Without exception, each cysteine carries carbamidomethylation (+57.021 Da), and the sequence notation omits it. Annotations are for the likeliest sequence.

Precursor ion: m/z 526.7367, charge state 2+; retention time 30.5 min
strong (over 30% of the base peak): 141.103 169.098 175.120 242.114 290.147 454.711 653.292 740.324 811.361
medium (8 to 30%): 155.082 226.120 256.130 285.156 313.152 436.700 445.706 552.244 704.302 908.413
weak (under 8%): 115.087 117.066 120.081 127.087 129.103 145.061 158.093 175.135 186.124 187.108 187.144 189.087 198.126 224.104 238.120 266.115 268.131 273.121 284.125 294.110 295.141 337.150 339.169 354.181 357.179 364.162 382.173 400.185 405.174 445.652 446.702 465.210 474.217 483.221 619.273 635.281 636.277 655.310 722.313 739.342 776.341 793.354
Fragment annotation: y1 = 175.120 | y2 = 290.147 | y3 = 405.174 | y4 = 552.244 | y5 = 653.292 | y6 = 740.324 | y7 = 811.361 | y8 = 908.413 | y8^2 = 454.711 | y9^2 = 483.221 | b2 = 145.061 | b3 = 242.114 | b4 = 313.152 | b5 = 400.185 | y1-NH3 = 158.093 | y2-NH3 = 273.121 | y5-H2O = 635.281 | y6-H2O = 722.313 | y7-H2O = 793.354 | y8-H2O^2 = 445.706 | y9-H2O^2 = 474.217 | b3-H2O = 224.104 | b4-H2O = 295.141 | b5-H2O = 382.173 | a2 = 117.066 | a4 = 285.156 | internal GP-CO = 127.087 | internal PA-CO = 141.103 | internal GP = 155.082 | internal PA = 169.098 | internal ST = 189.087 | internal GPA = 226.120 | internal PAS-H2O = 238.120 | internal PAS = 256.130 | internal PAST = 357.179 | internal PASTFN[Deamidated] = 619.273 | Imm-F = 120.081
Plausible peptides:
1) SGPASTFN[Deamidated]DR | very high, 99%
Formula: C43H65N13O18; Calculated monoisotopic mass: 1051.4571 Da; Protein match: Leucine--tRNA ligase, cytoplasmic (LARS1, Q9P2J5); Species: Homo sapiens; Observed mass: 1051.459 Da; Order not shown by the fragments: none

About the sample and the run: Sample organism: Homo sapiens. Digestion: trypsin. Fragmentation mode: HCD.